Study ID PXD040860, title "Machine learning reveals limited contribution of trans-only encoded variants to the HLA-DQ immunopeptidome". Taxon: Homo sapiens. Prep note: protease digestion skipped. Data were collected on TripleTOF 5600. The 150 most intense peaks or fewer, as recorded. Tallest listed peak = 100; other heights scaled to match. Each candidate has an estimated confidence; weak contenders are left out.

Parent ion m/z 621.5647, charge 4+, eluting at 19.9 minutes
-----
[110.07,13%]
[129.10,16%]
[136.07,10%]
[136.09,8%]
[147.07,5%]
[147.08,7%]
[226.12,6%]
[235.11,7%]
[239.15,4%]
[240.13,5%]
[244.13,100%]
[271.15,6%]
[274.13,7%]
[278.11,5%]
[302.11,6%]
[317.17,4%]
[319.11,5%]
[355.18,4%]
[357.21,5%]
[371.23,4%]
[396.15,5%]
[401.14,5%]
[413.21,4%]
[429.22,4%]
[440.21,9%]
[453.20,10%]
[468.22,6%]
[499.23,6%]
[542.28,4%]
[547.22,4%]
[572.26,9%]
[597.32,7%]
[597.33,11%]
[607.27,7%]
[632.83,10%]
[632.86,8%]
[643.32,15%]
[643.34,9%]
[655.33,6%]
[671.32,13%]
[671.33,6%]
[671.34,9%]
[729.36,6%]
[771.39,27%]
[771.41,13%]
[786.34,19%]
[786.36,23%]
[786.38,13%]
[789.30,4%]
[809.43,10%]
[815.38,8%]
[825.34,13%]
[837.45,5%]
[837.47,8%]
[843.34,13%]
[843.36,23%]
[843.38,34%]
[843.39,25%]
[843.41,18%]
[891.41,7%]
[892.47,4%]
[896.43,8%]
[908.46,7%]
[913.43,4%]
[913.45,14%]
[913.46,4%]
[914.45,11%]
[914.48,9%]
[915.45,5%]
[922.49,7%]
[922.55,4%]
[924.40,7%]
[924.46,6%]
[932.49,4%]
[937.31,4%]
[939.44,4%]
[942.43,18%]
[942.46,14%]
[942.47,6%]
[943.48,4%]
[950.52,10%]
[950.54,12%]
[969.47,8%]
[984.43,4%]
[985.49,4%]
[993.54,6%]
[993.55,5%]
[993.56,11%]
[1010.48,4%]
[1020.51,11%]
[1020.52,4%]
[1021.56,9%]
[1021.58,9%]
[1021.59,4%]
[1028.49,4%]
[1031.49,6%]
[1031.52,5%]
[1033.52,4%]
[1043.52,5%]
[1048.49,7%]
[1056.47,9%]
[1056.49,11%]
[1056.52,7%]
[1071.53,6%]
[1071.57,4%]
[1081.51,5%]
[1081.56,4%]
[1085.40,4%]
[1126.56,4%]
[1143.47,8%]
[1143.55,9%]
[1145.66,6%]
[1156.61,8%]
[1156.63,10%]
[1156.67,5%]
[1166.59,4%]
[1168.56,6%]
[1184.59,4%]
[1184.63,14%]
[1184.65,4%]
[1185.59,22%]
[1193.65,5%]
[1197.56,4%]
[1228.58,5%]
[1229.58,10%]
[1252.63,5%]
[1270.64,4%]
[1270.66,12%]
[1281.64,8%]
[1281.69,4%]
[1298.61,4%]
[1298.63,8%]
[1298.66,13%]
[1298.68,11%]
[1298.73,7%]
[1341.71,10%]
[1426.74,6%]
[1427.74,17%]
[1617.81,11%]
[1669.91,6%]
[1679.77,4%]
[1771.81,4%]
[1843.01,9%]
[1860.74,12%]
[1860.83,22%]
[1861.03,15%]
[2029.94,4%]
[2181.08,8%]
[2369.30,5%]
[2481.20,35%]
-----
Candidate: DWRNVDGVNYASITRNQHIPQ
Est. probability: 0.99
Calculated mass: 2482.2102 Da
Error: +7.9 ppm
Bond coverage: 15 of 20
Protein: Cathepsin Z (CTSZ, Q9UBR2)
Location: 67-87
Protein's organism: Homo sapiens
Neutral mass: 2482.230 Da
Peak assignments: 244.13 = y2 | 843.38 = b7 | 771.39 = y13^2 | 786.36 = b6 | 942.43 = b8 | 1427.74 = y12 | 1184.63 = y20^2 | 825.34 = b7-H2O | 110.07 = imm(H) | 914.45 = a8 | 1056.49 = b9 | 597.33 = y10^2 | 136.07 = imm(Y) | 632.83 = y11^2 | 440.21 = b3-H2O | 572.26 = b4 | 643.34 = a5 | 815.38 = a7 | 147.08 = y1 | 274.13 = a2 | 226.12 = y2-H2O | 924.46 = b8-H2O | 993.54 = y8 | 302.11 = b2 | 671.33 = b5 | 915.45 = a8 13C | 1193.65 = y10 | 357.21 = y3 | 1028.49 = a9 | 892.47 = y7